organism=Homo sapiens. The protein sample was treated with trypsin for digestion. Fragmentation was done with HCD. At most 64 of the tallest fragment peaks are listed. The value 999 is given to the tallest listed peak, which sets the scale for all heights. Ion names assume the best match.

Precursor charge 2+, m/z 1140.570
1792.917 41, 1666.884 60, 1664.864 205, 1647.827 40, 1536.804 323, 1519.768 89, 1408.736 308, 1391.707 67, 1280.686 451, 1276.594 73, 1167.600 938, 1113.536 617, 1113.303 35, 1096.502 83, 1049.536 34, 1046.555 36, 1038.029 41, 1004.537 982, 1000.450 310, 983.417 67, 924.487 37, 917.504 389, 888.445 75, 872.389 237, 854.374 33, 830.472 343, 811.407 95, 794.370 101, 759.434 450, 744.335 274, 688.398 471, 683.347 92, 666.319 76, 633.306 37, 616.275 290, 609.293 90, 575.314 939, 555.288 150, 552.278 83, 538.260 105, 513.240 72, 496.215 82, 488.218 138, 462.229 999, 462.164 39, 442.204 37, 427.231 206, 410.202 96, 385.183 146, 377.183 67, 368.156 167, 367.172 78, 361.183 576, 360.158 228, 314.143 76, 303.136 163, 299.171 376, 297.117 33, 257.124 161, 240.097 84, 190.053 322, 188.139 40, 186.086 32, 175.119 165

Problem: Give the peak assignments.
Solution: {"y1 +R": 175.119, "y3 +GE": 361.183, "y4 +T": 462.229, "y5 +L": 575.314, "y6 +L": 688.398, "y7 +A": 759.434, "y8 +A": 830.472, "y9 +S": 917.504, "y10 +S": 1004.537, "y11 +Y": 1167.600, "y12 +L": 1280.686, "y13 +Q": 1408.736, "y14 +Q": 1536.804, "y15 +Q": 1664.864, "y16 +Q": 1792.917, "b1 +(ac)-M(ox)": 190.053, "b2 +L": 303.136, "b3 +G": 360.158, "b4 +Q": 488.218, "b5 +Q": 616.275, "b6 +Q": 744.335, "b7 +Q": 872.389, "b8 +Q": 1000.450, "b9 +L": 1113.536, "b10 +Y": 1276.594, "y13-NH3": 1391.707, "y14-NH3": 1519.768, "y15-NH3": 1647.827, "y16-NH3++": 888.445, "b5-CH4SO": 552.278, "b7-H2O": 854.374, "b8-NH3": 983.417, "b9-CH4SO": 1049.536, "b9-NH3": 1096.502, "int GQ": 186.086, "int QQ": 257.124, "int LGQ": 299.171, "int GQQ": 314.143, "int QQQ": 385.183, "int LGQQ": 427.231, "int GQQQ": 442.204, "int QQQQ": 513.240}

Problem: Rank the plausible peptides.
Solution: (ac)-M(ox)LGQQQQQLYSSAALLTGER, probability 0.99

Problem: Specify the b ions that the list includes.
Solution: b1, b2, b3, b4, b5, b6, b7, b8, b9 and b10.

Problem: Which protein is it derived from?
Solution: Inhibitor of growth protein 2 (ING2, Q9H160), residues 1 to 20.

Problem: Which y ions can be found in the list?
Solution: y1, y3, y4, y5, y6, y7, y8, y9, y10, y11, y12, y13, y14, y15 and y16.